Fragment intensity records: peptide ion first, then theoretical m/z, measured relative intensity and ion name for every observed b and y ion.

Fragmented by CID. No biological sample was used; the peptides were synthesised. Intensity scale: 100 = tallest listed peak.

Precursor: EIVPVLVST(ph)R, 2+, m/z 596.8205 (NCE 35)
175.119 1 y1
243.134 9 b2
328.162 1 y5++
342.202 11 b3
356.133 1 y2
377.697 9 y6++
426.223 50 y7++
443.165 27 y3
475.757 8 y8++
532.299 5 y9++
538.324 6 b5
542.233 20 y4
651.408 100 b6
655.317 15 y5
750.476 5 b7
754.386 3 y6
851.439 55 y7
950.507 7 y8
1018.522 1 b9
1063.591 4 y9

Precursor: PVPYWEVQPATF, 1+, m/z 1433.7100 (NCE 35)
563.282 3 y5
643.324 5 b5
772.366 14 b6
871.435 21 b7
977.473 3 y8
999.493 100 b8
1096.546 3 b9
1167.583 10 b10
1237.589 27 y10
1268.631 27 b11

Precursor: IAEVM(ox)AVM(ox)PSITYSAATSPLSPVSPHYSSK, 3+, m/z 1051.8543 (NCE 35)
314.171 1 b3
359.680 3 y6++
413.239 4 b4
452.730 3 y8++
484.240 1 y4
501.256 3 y9++
544.772 3 y10++
560.275 5 b5
601.314 8 y11++
621.299 4 y5
631.312 8 b6
649.841 9 y12++
693.357 3 y13++
718.352 14 y6
730.380 17 b7
743.880 5 y14++
779.399 3 y15++
805.384 10 y7
814.918 4 y16++
858.434 4 y17++
877.416 26 b8
904.452 4 y8
939.965 32 y18++
974.469 6 b9
990.489 12 y19++
1001.505 31 y9
1088.537 10 y10
1090.547 4 y21++
1139.073 100 y22++
1174.585 5 b11
1201.621 6 y11
1212.591 85 y23++
1262.125 42 y24++
1275.632 8 b12
1297.644 59 y25++
1298.674 36 y12
1335.661 4 b26++
1371.162 72 y26++
1385.706 10 y13
1417.193 3 b27++
1420.696 5 y27++
1438.696 3 b13
1460.709 3 b28++
1485.217 4 y28++
1486.754 6 y14
1504.225 4 b29++
1525.728 1 b14
1557.791 4 y15
1596.765 3 b15
1628.828 3 y16
1768.850 3 b17
1855.882 3 b18
1979.971 3 y19

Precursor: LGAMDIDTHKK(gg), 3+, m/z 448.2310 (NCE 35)
171.113 7 b2
242.150 5 b3
261.156 2 y1
314.182 10 y4++
371.696 3 y5++
373.190 2 b4
389.251 5 y2
428.238 14 y6++
485.751 8 y7++
488.217 3 b5
526.310 1 y3
541.769 1 b10++
551.271 27 y8++
586.790 62 y9++
615.301 100 y10++
627.357 1 y4
716.328 2 b7
742.384 1 y5

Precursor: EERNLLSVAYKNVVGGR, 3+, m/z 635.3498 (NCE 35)
289.162 8 y3
365.222 8 y7++
388.230 24 y4
415.194 2 b3
421.722 2 b7++
446.754 11 y8++
471.256 2 b8++
482.272 15 y9++
487.299 22 y5
506.775 3 b9++
529.237 2 b4
531.806 5 y10++
575.322 5 y11++
588.306 2 b10++
601.342 100 y6
642.321 4 b5
652.354 2 b11++
688.406 2 y13++
709.375 12 b12++
729.437 35 y7
745.428 5 y14++
755.405 11 b6
758.910 9 b13++
808.444 3 b14++
842.437 12 b7
865.465 2 b16++
892.500 28 y8
941.505 16 b8
963.537 16 y9
1012.542 33 b9
1062.605 2 y10
1149.637 3 y11
1175.605 24 b10
1303.700 2 b11

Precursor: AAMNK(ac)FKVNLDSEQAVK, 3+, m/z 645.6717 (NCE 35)
246.181 6 y2
274.122 1 b3
317.218 6 y3
388.165 6 b4
388.693 1 y7++
417.221 8 b7++
445.277 12 y4
466.755 7 b8++
502.256 11 y9++
523.776 24 b9++
551.791 14 y10++
558.270 28 b5
574.320 12 y5
580.318 47 b10++
615.838 25 y11++
637.832 21 b11++
661.352 33 y6
681.348 10 b12++
689.372 78 y12++
705.339 17 b6
745.869 4 b13++
774.425 25 y13++
776.378 100 y7
809.898 6 b14++
831.446 90 y14++
833.434 15 b7
845.417 19 b15++
889.463 35 y8
894.951 49 b16++
896.967 71 y15++
932.502 28 b8
1003.505 26 y9
1046.545 8 b9
1102.574 12 y10
1159.629 1 b10

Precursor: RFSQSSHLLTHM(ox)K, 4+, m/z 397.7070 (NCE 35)
216.107 5 y3++
260.137 2 b4++
266.631 2 y4++
277.468 2 b7+++
294.148 10 y2
299.165 5 y7+++
303.653 2 b5++
304.177 25 b2
315.163 3 b8+++
323.173 2 y5++
328.176 3 y8+++
357.187 10 y9+++
379.715 18 y6++
386.540 5 b10+++
391.209 38 b3
415.699 3 b7++
428.884 2 y11+++
431.207 8 y3
432.227 5 b11+++
448.245 27 y7++
472.241 8 b8++
477.906 3 y12+++
481.238 20 b12+++
491.761 25 y8++
519.267 13 b4
528.783 5 b9++
532.255 10 y4
535.277 100 y9++
579.307 3 b10++
599.306 5 y10++
606.299 2 b5
645.339 3 y5
758.423 3 y6

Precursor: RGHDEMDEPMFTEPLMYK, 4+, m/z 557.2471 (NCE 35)
233.611 4 b4++
242.771 1 b6+++
298.133 10 b5++
310.176 7 y2
326.180 11 y5++
351.189 4 b3
356.479 4 b9+++
363.653 4 b6++
390.702 1 y6++
400.159 3 b10+++
421.167 10 b7++
441.217 28 y3
449.182 27 b11+++
466.216 2 b4
482.864 31 b12+++
485.688 31 b8++
514.760 45 y8++
525.878 14 b13+++
534.214 35 b9++
595.258 4 b5
595.924 2 b15+++
599.734 100 b10++
628.806 2 y10++
639.604 6 b16+++
651.353 71 y5
673.269 47 b11++
693.958 5 b17+++
723.792 9 b12++
726.299 2 b6
750.841 1 y12++
780.396 15 y6
788.314 15 b13++
841.326 2 b7
881.444 28 y7
893.382 5 b15++
958.902 3 b16++
970.368 2 b8
1028.512 9 y8

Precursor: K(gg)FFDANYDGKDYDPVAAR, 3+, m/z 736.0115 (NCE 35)
246.156 4 y2
257.161 2 y5++
317.193 5 y3
326.658 2 b4++
362.177 3 b5++
390.214 11 b2
416.262 4 y4
419.198 2 b6++
453.719 2 y8++
500.730 4 b7++
513.314 100 y5
517.767 10 y9++
537.282 12 b3
546.278 30 y10++
558.243 2 b8++
586.754 7 b9++
603.791 14 y11++
628.341 46 y6
650.801 10 b10++
652.309 11 b4
685.323 8 y12++
708.315 42 b11++
723.346 26 b5
742.344 3 y13++
777.863 12 y14++
789.847 20 b12++
791.405 67 y7
835.376 10 y15++
837.389 16 b6
847.360 43 b13++
906.432 12 y8
908.910 41 y16++
945.421 4 b15++
980.939 6 b16++
982.445 8 y17++
1000.452 7 b7
1016.458 6 b17++
1034.526 1 y9
1091.548 3 y10
1115.479 17 b8
1172.501 4 b9
1206.575 1 y11

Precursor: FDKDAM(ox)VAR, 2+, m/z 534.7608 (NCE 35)
175.119 12 y1
246.156 7 y2
263.103 8 b2
345.224 8 y3
391.198 5 b3
403.713 100 y7++
412.186 2 b7++
461.227 32 y8++
492.260 17 y4
506.225 31 b4
563.297 34 y5
577.262 5 b5
678.324 63 y6
724.297 3 b6
806.419 12 y7
823.365 8 b7
894.403 5 b8
921.446 2 y8

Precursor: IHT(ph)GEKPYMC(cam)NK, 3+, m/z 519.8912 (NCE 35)
245.096 4 b4++
251.150 41 b2
261.156 7 y2
276.617 13 y4++
358.149 1 y5++
373.665 9 b6++
406.675 88 y6++
421.186 7 y3
422.192 6 b7++
432.164 9 b3
470.723 100 y7++
489.186 14 b4
503.723 8 b8++
535.244 2 y8++
552.227 14 y4
563.755 26 y9++
569.244 6 b9++
618.228 31 b5
649.259 7 b10++
654.262 26 y10++
706.280 11 b11++
715.290 15 y5
722.791 26 y11++
746.323 14 b6
812.343 38 y6
843.376 1 b7
940.438 2 y7

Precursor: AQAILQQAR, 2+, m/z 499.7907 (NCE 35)
175.119 4 y1
200.103 32 b2
246.156 10 y2
271.140 38 b3
308.182 2 y5++
364.724 3 y6++
374.215 20 y3
384.224 37 b4
400.243 10 y7++
464.272 28 y8++
615.357 90 y5
625.367 14 b6
728.441 51 y6
753.425 8 b7
799.478 100 y7
824.462 8 b8

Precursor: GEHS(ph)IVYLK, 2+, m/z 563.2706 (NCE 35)
187.071 2 b2
260.197 13 y2
324.130 10 b3
423.260 59 y3
433.676 2 b7++
470.239 100 y7++
490.218 2 b8++
491.129 6 b4
522.329 25 y4
534.760 40 y8++
604.213 5 b5
635.413 11 y5
703.281 27 b6
802.411 18 y6
866.344 22 b7
939.470 3 y7
979.428 23 b8

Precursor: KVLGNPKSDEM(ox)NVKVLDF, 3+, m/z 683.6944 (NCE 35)
228.171 3 b2
281.113 9 y2
341.255 8 b3
369.237 2 b7++
394.197 3 y3
398.276 1 b4
412.753 2 b8++
470.267 10 b9++
491.257 1 y8++
493.266 3 y4
512.319 3 b5
534.788 3 b10++
555.779 5 y9++
608.306 7 b11++
609.372 4 b6
613.292 5 y10++
621.361 13 y5
656.808 15 y11++
665.327 12 b12++
714.861 26 b13++
720.429 6 y6
737.467 5 b7
769.382 13 y13++
778.909 17 b14++
824.499 2 b8
826.403 6 y14++
828.443 30 b15++
834.472 5 y7
854.914 19 y15++
884.985 39 b16++
911.456 100 y16++
939.526 6 b9
942.498 33 b17++
960.990 70 y17++
981.507 4 y8
1068.568 1 b10
1110.550 4 y9
1312.609 2 y11